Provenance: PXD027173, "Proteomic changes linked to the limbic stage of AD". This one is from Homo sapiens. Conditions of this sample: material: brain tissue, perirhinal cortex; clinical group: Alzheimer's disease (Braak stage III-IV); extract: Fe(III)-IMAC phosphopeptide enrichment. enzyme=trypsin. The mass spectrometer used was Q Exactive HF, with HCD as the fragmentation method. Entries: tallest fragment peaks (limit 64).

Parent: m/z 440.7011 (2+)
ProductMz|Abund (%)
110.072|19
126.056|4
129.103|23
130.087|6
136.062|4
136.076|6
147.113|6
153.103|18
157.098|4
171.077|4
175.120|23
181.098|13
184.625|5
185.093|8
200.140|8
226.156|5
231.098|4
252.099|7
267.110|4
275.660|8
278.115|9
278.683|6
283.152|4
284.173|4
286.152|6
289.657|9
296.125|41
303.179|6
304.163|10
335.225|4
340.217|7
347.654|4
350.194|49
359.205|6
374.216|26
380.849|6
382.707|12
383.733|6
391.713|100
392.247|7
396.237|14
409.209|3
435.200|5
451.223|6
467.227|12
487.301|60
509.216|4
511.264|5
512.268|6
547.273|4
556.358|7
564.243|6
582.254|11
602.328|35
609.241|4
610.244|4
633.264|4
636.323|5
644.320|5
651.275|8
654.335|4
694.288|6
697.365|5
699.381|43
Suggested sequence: T[+79.9663]PDIAQR, confident, 99%
Modifications: phosphorylation on T1
Elemental formula: C33H58N11O15P
Monoisotopic mass: 879.3851 Da
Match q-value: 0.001
From protein: STE20/SPS1-related proline-alanine-rich protein kinase (STK39, Q9UEW8)
Protein positions: 354-360
Organism: Homo sapiens
Observed mass: 879.388 Da
Order not shown by the fragments: none
Annotated peaks:
m/z 175.12: y1+
m/z 181.10: b2-H3PO4+
m/z 286.15: y2-NH3+
m/z 296.13: b3-H3PO4+
m/z 303.18: y2+
m/z 350.19: y6++
m/z 374.22: y3+
m/z 391.71: p-H3PO4++
m/z 409.21: b4-H3PO4+
m/z 487.30: y4+
m/z 602.33: y5+
m/z 699.38: y6+